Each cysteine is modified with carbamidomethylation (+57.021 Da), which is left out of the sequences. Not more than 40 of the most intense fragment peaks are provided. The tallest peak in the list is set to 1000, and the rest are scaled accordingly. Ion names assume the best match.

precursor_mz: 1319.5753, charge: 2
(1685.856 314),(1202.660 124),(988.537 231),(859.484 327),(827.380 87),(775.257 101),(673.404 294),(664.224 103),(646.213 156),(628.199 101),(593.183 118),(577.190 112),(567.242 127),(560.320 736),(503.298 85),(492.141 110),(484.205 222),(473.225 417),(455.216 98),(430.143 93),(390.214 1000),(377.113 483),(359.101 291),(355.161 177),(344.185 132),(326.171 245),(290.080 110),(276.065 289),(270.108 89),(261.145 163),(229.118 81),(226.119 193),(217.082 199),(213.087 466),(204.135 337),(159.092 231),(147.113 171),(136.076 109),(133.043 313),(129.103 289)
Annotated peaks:
mz,ion
147.113,y1
204.135,y2
390.214,y3
503.298,y4
560.320,y5
673.404,y6
859.484,y7
1202.660,y10
1685.856,y14
217.082,b2
377.113,b3
492.141,b4
593.183,b5
664.224,b6
129.103,y1-18
359.101,b3-18
646.213,b6-18
775.257,b7-18
226.119,internal-PQ
276.065,internal-CD
290.080,internal-EC
326.171,internal-ETI-18
344.185,internal-ETI
355.161,internal-PQE
473.225,internal-EETI
484.205,internal-PQEE
133.043,imm. C(cam)
159.092,imm. W
Peptide matches:
1) SECDTAECPQEETIEWIGIWGK (firm, 99%)
Theoretical neutral mass: 2637.1363 Da; Share of listed intensity explained: 81%; Observed mass: 2637.136 Da; Stretches of unproven order: S1-E2, E7-C8, P9-E12, T13-E15

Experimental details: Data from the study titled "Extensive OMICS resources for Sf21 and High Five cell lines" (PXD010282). Organisms in this study: Spodoptera frugiperda and Trichoplusia ni. Conditions of this sample: strain: Sf21; material: cells; extract: tryptic peptides, high pH reversed-phase prefractionated; method: MaxQuant Andromeda peak list, HCD FTMS. Protease: trypsin. These are deconvoluted peaks, so an ion of higher charge, the precursor included, can appear at its 1+ m/z.